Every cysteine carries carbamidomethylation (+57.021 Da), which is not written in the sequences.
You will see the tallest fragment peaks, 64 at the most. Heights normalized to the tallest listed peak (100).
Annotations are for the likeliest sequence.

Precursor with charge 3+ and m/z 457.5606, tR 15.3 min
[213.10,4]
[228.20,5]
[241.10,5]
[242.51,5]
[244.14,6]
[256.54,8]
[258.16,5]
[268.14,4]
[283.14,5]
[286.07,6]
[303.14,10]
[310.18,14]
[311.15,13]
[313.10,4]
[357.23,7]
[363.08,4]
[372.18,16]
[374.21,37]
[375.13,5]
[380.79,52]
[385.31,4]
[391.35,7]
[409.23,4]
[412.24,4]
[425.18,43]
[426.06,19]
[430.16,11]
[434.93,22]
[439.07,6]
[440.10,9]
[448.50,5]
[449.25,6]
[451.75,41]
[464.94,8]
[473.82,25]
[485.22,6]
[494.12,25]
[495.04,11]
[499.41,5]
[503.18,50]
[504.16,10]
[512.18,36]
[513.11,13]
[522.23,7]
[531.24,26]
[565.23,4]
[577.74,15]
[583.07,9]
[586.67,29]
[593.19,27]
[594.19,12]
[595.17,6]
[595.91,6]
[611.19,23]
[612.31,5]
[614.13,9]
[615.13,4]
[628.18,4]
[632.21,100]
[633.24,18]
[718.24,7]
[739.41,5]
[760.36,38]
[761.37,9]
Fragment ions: no ion series assigned
Candidates: unidentified
Precursor neutral mass: 1369.660 Da

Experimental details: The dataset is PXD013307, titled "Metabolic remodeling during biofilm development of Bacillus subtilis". Sample from Bacillus subtilis subsp. subtilis NCIB 3610 = ATCC 6051 = DSM 10. Sample details: strain: NCIB 3610; material: pellicle biofilm cells; time: 32 h. Digestion was done with trypsin. Ions fragmented via HCD. The fragment scans are low resolution (about ±0.5 m/z).